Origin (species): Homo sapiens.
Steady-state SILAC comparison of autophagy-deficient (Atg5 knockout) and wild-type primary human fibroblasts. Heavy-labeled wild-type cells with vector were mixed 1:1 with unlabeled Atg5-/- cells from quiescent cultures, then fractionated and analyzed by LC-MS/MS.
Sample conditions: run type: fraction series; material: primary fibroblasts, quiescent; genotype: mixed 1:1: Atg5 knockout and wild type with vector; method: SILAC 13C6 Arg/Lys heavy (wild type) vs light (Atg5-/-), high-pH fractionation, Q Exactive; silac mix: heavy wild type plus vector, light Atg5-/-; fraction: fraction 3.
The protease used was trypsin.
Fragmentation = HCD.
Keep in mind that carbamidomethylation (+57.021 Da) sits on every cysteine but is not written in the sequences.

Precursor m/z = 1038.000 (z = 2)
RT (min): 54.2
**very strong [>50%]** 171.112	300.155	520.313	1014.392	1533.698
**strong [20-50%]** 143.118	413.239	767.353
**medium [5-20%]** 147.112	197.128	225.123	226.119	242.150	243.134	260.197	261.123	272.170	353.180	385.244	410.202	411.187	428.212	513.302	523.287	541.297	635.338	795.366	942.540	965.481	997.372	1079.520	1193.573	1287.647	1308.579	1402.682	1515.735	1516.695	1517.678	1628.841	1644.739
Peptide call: GLELQPQDNNGLCDPYIK isolated at M+1
Estimated confidence: 0.90
Mods: only the fixed ones
Elemental formula: C89H140N24O31S
Share of listed intensity explained: 73%
Protein match: Myoferlin (MYOF, Q9NZM1)
Protein's organism: Homo sapiens
Order not fixed by the main ion series: G1-L2, P6-Q7, D8-N9, G11-L12, P15-Y16
Labelled peaks: y1+ +K at 147.112 | y2+ +I at 260.197 | y4+ +PY at 520.313 | y5+ +D at 635.338 | y6+ +C at 795.366 | y8+ +GL at 965.481 | y9+ +N at 1079.520 | y11+ +DN at 1308.579 | y13+ +PQ at 1533.698 | y13++ at 767.353 | b2+ +GL at 171.112 | b3+ +E at 300.155 | b4+ +L at 413.239 | b5+ +Q at 541.297 | y14-NH3+ at 1644.739 | b5-H2O+ at 523.287 | a2+ at 143.118 | a4+ at 385.244 | a5+ at 513.302 | int(LE-H2O) at 225.123 | int(QP) at 226.119 | int(LQ) at 242.150 | int(LE) at 243.134 | int(PY) at 261.123